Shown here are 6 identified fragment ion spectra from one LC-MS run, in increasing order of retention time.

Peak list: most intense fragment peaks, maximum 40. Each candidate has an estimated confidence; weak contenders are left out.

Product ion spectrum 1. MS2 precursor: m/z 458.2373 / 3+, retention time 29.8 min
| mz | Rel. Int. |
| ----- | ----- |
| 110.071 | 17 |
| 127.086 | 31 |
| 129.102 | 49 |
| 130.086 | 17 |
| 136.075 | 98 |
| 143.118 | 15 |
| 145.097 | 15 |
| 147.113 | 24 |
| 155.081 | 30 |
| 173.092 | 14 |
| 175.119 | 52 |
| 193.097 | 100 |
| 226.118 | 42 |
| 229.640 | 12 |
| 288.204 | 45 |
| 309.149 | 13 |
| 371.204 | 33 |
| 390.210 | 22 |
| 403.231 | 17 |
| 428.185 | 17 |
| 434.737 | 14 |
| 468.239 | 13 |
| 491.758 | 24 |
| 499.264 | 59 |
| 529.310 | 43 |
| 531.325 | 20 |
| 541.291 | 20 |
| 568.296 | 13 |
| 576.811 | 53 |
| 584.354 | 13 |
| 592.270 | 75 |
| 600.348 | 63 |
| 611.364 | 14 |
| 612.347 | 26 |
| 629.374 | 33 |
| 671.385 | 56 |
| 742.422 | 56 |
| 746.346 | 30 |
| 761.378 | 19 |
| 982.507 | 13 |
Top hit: GYAVNHDRELAK (prob. 0.90)
Protein match: Probable zinc metalloprotease Zmp1 (zmp1, I6X8R2) | Location: 423-434
Fragment ions: a2 193.10, imm(Y) 136.08, y10^2+ 576.81, y1-18 129.10, y8^2+ 491.76, y1 147.11, y9^2+ 541.29, y1-17 130.09, imm(H) 110.07, y7^2+ 434.74, y10-17^2+ 568.30, y8 982.51
Looks chimeric with: ATAAAAPSVR [z=2] - b2 173.09, y1 175.12, y5 529.31, y6 600.35, y7 671.39, y8 742.42

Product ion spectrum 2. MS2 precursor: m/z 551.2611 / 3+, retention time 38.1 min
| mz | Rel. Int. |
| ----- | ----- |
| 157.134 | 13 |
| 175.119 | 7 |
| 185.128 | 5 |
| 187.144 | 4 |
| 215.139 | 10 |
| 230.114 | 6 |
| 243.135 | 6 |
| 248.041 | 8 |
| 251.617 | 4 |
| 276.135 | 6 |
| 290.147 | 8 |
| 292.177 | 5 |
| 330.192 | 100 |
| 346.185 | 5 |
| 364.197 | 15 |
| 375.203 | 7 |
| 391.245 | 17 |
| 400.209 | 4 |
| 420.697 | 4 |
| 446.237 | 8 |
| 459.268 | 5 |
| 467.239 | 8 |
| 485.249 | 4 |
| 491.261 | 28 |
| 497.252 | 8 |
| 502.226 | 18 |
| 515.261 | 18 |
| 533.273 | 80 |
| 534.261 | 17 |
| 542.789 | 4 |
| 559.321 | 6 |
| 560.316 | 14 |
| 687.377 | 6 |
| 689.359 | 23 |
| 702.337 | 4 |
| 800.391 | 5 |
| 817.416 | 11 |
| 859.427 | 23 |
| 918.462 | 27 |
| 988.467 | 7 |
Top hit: QAAHPTTGDASLPDDR (prob. 0.90)
Protein match: Uncharacterized protein Rv0953c (Rv0953c, P9WKN5) | Location: 44-59
Fragment ions: y4 502.23, y2 290.15, y1 175.12, y6 702.34, y4^2+ 251.62
Looks chimeric with: AITQETINGR [z=2] - b2 185.13, y3 346.19, y4 459.27, y5 560.32, y6 689.36, y7 817.42, y8 918.46

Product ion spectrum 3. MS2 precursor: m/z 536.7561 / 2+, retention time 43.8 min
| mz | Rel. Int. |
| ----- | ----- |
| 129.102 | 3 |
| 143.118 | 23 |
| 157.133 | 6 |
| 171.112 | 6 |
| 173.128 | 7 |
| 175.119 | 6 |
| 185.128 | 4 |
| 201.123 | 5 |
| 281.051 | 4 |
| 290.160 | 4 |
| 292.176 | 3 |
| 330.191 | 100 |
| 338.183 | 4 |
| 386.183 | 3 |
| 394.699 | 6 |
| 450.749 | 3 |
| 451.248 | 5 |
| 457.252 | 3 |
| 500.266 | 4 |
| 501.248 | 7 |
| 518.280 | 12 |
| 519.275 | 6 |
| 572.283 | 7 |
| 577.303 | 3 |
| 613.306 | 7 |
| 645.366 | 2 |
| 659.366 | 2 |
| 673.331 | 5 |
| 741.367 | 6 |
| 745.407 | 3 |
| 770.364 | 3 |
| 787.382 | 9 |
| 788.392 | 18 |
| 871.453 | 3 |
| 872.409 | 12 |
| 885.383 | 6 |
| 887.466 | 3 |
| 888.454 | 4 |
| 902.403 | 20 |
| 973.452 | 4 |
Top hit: GIDNTAYYR (prob. 0.99)
Protein match: Glycogen operon protein GlgX homolog (glgX, P9WQ25) | Location: 305-313
Fragment ions: a2 143.12, y7 902.40, y6 787.38, y3 501.25, y4 572.28, y7-17 885.38, b2 171.11, y1 175.12, y5 673.33, y2 338.18

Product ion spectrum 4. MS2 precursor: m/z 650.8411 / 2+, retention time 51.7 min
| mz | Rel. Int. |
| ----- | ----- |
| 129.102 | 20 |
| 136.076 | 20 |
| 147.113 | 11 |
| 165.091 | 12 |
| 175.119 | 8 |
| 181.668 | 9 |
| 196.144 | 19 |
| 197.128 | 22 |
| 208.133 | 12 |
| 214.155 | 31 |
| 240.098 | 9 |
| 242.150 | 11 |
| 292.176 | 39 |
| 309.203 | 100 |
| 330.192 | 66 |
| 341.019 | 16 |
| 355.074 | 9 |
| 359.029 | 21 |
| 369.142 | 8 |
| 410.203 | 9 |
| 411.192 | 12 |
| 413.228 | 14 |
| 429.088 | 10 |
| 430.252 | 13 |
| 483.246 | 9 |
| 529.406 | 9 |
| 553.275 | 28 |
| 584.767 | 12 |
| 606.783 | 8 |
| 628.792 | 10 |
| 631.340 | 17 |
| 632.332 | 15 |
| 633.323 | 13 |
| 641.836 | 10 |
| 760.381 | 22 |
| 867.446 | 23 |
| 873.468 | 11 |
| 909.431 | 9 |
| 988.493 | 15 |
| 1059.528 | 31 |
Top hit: QIADLEEQQVK (prob. 0.99)
Protein match: Possible conserved membrane protein (Rv1024, P96376) | Location: 124-134
Fragment ions: a2 214.16, y9 1059.53, y6 760.38, y1-18 129.10, y5 631.34, y8 988.49, y7 873.47, b2 242.15, y1 147.11, precursor-18^2+ 641.84, b4-18 410.20, b8-18 909.43

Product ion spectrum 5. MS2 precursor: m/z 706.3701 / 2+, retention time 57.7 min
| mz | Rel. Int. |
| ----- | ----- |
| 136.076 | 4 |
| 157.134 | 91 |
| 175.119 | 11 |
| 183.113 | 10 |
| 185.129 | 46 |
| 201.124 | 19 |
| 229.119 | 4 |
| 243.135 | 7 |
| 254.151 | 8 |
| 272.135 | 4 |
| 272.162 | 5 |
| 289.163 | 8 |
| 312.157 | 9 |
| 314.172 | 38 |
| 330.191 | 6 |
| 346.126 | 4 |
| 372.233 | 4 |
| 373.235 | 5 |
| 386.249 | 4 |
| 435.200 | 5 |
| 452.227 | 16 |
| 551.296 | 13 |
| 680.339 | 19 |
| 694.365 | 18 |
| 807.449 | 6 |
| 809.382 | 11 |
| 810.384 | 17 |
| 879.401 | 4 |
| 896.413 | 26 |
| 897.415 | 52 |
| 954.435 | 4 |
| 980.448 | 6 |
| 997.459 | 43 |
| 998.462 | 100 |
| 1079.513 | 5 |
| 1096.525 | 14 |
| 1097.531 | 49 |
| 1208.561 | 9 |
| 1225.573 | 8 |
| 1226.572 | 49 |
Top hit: GYVDAVIPPSHTR (prob. 0.90)
Protein match: Biotin-dependent acetyl-/propionyl-coenzyme A carboxylase beta5 subunit (accD5, P9WQH7) | Location: 509-521
Fragment ions: y6 694.37, y1 175.12, y7 807.45, imm(Y) 136.08
Looks chimeric with: AIEVTSEEVYNR [z=2] - b2 185.13, y2 289.16, b3 314.17, y3 452.23, y4 551.30, y5 680.34, y6 809.38, y7 896.41, y8 997.46, y9 1096.53, y10 1225.57

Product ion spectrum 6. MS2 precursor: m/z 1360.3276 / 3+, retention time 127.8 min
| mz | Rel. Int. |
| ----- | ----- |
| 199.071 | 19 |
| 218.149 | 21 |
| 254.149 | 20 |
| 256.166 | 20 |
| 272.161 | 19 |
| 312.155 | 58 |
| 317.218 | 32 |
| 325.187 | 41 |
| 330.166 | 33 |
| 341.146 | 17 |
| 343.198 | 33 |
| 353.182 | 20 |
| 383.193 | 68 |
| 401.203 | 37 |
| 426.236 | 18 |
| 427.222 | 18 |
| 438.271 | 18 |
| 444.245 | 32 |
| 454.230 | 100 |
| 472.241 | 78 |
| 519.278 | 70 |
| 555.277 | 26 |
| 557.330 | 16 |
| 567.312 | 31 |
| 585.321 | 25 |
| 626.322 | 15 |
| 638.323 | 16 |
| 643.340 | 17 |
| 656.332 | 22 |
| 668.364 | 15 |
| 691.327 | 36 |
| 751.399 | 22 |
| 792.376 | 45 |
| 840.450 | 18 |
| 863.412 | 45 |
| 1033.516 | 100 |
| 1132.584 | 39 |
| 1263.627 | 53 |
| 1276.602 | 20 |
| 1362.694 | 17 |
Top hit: ESLAAITTAQQLATELDDEYVSTEHVMVGLATGDSDVAK (prob. 0.90)
Protein match: Chaperone protein ClpB (clpB, P9WPD1) | Location: 86-124
Fragment ions: b5-18 454.23, y11 1033.52, b5 472.24, y5 519.28, b4-18 383.19, b3-18 312.16, y13 1263.63, y8 792.38, y9 863.41, y12 1132.58, b4 401.20, y7 691.33, int. SLAA 343.20, b3 330.17, a5 444.25, y3 317.22, b6-18 567.31, b6 585.32, y2 218.15, int. SLA-18 254.15, int. LAA 256.17, b2-18 199.07, int. SLA 272.16, b9-18 840.45, y14 1362.69, a6 557.33, b7-18 668.36

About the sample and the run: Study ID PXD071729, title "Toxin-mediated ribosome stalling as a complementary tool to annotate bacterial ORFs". The sample under study is from Mycobacterium tuberculosis H37Rv. The digestion used trypsin. The peptides were measured on Orbitrap Eclipse.